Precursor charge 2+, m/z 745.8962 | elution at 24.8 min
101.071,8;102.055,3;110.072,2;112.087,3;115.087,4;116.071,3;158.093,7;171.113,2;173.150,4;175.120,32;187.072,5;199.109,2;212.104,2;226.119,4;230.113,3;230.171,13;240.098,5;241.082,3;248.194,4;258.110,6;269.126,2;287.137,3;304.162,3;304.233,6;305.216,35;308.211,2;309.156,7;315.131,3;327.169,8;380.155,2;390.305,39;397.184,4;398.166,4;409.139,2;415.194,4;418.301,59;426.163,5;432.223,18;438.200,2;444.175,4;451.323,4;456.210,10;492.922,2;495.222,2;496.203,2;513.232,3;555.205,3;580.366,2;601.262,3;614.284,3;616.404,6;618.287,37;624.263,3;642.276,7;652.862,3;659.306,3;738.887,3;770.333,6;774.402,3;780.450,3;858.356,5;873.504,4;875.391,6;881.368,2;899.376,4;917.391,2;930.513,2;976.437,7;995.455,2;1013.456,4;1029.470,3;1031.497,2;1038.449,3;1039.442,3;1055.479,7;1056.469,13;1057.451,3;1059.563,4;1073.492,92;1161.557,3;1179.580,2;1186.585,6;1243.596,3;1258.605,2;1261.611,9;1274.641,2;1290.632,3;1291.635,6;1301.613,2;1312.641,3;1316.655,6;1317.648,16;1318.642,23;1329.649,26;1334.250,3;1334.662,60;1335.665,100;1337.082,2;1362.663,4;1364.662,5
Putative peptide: [TMTpro]-LPTQEGEQER (0.99)
Mods: a TMTpro tag on the N-terminus | Matched intensity: 54% | Backbone bonds with an ion: 8 of 9 | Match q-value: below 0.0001 | From protein: Solute carrier family 35 member F6 (Slc35f6, Q8VE96) | Neutral mass: 1489.778 Da | Stretches of unproven order: Q4-E5
Marked peaks:
1073.492: y(9)
418.301: b(1)
390.305: a(1)
618.287: y(5)
305.216: cleaved tag
175.120: y(1)
432.223: y(3)
1056.469: y(9)-NH3
456.210: internal-PTQE
101.071: Q immonium
327.169: internal-PTQ
642.276: internal-PTQEGE
309.156: internal-PTQ-H2O
1055.479: y(9)-H2O
976.437: y(8)
158.093: y(1)-NH3
1316.655: b(9)
875.391: y(7)
616.404: b(3)
258.110: internal-QE
187.072: internal-EG
240.098: internal-QE-H2O
858.356: y(7)-NH3
415.194: y(3)-NH3
444.175: internal-QEGE
1059.563: b(7)
873.504: b(5)
315.131: internal-QEG
102.055: E immonium
287.137: y(2)-NH3
304.162: y(2)
601.262: y(5)-NH3
112.087: R-NH3 immonium
230.113: internal-TQ
513.232: internal-PTQEG
438.200: y(7)++
171.113: internal-PT-CO
199.109: internal-PT
212.104: internal-TQ-H2O
930.513: b(6)

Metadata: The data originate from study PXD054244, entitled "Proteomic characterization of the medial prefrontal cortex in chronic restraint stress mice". Species of origin: Mus musculus. Conditions of this sample: material: medial prefrontal cortex. Proteins were cut into peptides with trypsin. Analysis was carried out on Orbitrap Fusion Lumos.